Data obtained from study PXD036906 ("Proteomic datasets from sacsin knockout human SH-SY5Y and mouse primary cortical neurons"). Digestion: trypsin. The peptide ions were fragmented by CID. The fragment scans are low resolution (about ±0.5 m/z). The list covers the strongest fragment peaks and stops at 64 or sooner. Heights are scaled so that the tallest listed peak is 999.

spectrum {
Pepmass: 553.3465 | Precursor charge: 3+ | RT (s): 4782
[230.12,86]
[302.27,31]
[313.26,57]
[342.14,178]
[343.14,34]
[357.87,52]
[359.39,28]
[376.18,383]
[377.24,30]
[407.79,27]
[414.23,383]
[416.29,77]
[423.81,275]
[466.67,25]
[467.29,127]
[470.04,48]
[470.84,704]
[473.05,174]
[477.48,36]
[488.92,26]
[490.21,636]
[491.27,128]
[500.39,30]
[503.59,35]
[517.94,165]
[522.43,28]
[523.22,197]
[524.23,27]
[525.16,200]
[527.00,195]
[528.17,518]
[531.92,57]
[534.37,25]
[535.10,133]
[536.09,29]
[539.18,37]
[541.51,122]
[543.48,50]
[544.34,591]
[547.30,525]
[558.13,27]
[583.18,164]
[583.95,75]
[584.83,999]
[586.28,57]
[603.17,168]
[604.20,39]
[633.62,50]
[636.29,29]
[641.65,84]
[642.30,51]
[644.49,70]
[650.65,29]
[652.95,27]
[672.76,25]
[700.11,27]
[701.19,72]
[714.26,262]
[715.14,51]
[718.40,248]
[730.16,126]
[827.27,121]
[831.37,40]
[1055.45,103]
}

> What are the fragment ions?
376.18 is y1+ +K(tmt); 490.21 is y2+ +N; 603.17 is y3+ +L; 718.40 is y4+ +D; 831.37 is y5+ +L; 522.43 is y7++ +VL; 230.12 is b3++ +(tmt)-GAT; 558.13 is b4+ +V; 714.26 is b6+ +GV; 827.27 is b7+ +L; 414.23 is b7++; 470.84 is b8++ +L; 1055.45 is b9+ +D; 528.17 is b9++; 584.83 is b10++ +L; 586.28 is y3-NH3+; 473.05 is y6++ or y2-NH3+; 641.65 is b11++ or y10-H2O++; 547.30 is precursor-H2O+++; 377.24 is y1+ M+1; 491.27 is y2+ M+1; 604.20 is y3+ M+1; 715.14 is b6+ M+1

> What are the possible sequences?
(tmt)-GATVGVLLDLNK(tmt)
Assignment confidence: 99%

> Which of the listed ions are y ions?
y1, y2, y3, y4, y5 and y7.

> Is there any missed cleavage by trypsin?
No site was missed.